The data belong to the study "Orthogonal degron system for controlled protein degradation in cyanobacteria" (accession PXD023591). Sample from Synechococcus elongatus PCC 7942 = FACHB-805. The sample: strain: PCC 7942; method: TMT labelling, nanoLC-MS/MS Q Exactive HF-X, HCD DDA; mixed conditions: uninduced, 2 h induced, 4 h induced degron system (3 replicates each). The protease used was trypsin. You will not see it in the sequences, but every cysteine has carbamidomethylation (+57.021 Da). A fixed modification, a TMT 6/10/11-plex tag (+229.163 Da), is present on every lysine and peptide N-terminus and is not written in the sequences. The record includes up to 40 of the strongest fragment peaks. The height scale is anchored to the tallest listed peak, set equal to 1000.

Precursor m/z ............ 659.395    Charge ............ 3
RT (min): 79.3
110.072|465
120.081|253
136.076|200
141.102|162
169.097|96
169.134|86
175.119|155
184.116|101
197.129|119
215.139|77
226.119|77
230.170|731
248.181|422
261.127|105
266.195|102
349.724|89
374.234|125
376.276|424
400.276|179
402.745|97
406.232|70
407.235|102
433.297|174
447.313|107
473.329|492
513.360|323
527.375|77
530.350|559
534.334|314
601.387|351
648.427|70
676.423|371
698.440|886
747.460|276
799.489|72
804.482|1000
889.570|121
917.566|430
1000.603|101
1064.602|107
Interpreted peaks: 376.28 y1 +K, 473.33 y2 +P, 530.35 y3 +G, 601.39 y4 +A, 698.44 y5 +P, 349.72 y5²⁺, 799.49 y6 +T, 400.28 b2 +GI, 513.36 b3 +L, 676.42 b4 +Y, 747.46 b5 +A, 804.48 b6 +G, 917.57 b7 +L, 1064.60 b8 +M(ox), 1000.60 b8-CH4SO, 648.43 a4, 889.57 a7, 141.10 int(PA-CO), 169.10 int(PA), 197.13 int(LT-H2O), 215.14 int(LT), 226.12 int(PAG), 261.13 int(LM(ox)), 136.08 Imm-Y, 230.17 tag ion
Top hit: GILYAGLM(ox)LTPAGPK
Confidence: high, 99%
Modified residues: oxidation on M8 | Monoisotopic mass: 1975.1582 Da | Matched intensity: 74% | Bond coverage: 13 of 14 | Source protein: Phosphoribosylamine--glycine ligase (purD, Q31PR4) | Protein positions: 267-281